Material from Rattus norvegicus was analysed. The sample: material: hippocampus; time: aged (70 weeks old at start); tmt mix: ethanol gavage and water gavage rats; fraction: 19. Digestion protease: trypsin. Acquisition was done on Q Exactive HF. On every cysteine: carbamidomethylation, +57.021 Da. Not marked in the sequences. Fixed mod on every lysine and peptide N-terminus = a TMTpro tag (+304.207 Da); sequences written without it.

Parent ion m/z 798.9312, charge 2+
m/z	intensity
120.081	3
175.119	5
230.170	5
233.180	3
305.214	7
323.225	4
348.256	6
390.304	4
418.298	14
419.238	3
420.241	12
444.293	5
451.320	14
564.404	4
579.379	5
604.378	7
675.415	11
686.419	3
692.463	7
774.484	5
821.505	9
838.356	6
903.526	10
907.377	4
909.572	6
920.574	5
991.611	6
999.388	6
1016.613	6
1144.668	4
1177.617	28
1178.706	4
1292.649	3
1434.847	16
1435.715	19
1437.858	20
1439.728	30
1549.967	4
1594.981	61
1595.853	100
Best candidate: N(+0.98)FSGAELEGLVR
Probability: 65%
Other candidates: anything else (35%)
Neutral mass: 1595.848 Da
Peak identities:
imm(F) 120.08
y1 175.12
intact tag 305.21
b1 420.24
y4 444.29
y6 686.42
y11 1177.62